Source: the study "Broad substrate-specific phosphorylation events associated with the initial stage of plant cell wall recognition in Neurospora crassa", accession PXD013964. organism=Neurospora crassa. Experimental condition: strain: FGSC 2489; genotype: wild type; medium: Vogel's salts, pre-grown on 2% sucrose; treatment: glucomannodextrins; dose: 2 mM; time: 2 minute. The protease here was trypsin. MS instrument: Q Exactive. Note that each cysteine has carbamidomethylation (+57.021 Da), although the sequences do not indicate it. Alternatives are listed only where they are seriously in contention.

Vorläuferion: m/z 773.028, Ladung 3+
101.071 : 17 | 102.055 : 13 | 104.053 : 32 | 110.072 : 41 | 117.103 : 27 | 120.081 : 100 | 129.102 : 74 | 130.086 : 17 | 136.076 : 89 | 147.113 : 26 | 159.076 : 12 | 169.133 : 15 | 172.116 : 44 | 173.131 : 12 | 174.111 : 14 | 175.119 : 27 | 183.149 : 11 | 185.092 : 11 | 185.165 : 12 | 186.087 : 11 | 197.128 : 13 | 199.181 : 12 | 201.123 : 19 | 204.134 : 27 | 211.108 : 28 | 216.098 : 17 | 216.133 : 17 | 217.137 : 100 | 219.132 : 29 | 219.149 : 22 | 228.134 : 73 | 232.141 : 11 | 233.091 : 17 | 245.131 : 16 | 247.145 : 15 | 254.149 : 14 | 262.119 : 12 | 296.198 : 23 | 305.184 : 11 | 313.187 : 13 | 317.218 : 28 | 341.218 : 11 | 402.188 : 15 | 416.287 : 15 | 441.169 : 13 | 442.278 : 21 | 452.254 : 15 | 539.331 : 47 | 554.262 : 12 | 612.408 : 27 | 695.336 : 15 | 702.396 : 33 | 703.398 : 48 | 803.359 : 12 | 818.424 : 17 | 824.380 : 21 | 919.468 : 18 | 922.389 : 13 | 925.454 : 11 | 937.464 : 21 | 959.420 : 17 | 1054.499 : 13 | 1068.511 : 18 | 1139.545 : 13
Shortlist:
1. QGSQGIYSAASQAMLENEFGTK | 0.90
Molecular formula: C98H153N27O36S | Calculated monoisotopic mass: 2316.0692 Da | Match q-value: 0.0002 | Neutral mass: 2316.062 Da | Residues the ladder does not order: Q1-G2, S3-Q12, N17-E18, G20-T21
Peaks accounted for:
147.113  y1+
305.184  y3+
452.254  y4+
695.336  y6+
824.380  y7+
937.464  y8+
1068.511  y9+
1139.545  y10+
186.087  b2+
129.102  y1-H2O+
130.086  y1-NH3+
919.468  y8-H2O+
441.169  b5-NH3+
554.262  b6-NH3+
803.359  b8-H2O+
101.071  a1+
102.055  imm. E
104.053  imm. M
120.081  imm. F
136.076  imm. Y